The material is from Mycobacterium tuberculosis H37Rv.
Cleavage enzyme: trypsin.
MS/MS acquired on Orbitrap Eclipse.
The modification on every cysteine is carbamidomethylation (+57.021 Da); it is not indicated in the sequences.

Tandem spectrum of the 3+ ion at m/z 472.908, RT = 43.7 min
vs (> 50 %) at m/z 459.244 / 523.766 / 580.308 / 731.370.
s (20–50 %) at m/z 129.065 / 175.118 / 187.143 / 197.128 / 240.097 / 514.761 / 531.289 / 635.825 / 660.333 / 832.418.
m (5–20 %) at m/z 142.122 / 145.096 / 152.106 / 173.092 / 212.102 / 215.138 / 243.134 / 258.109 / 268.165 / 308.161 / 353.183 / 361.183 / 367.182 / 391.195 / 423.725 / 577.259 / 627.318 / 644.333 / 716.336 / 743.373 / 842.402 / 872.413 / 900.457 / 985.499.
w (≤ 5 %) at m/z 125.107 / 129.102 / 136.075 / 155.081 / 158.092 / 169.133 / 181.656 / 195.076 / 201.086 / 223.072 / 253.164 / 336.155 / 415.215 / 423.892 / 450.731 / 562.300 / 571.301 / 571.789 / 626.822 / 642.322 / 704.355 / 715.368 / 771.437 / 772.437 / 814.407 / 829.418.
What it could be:
#1 EQLEALRGESER (prob. 99%)
Theoretical neutral mass: 1415.7005 Da; Share of listed intensity explained: 53%; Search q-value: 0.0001; Protein: Chaperone protein ClpB (clpB, P9WPD1); Position in protein: 478-489; Precursor neutral mass: 1415.702 Da
Fragment matches: 175.118 (y1); 391.195 (y3); 577.259 (y5); 367.182 (y6++); 423.725 (y7++); 459.244 (y8++); 523.766 (y9++); 580.308 (y10++); 644.333 (y11++); 258.109 (b2); 158.092 (y1-NH3); 716.336 (y6-NH3); 829.418 (y7-NH3); 415.215 (y7-NH3++); 900.457 (y8-NH3); 450.731 (y8-NH3++); 514.761 (y9-H2O++); 571.301 (y10-H2O++); 571.789 (y10-NH3++); 635.825 (y11-NH3++); 240.097 (b2-H2O); 353.183 (b3-H2O); 173.092 (int(EA-CO)); 201.086 (int(EA)); 215.138 (int(LE-CO)); 243.134 (int(LE))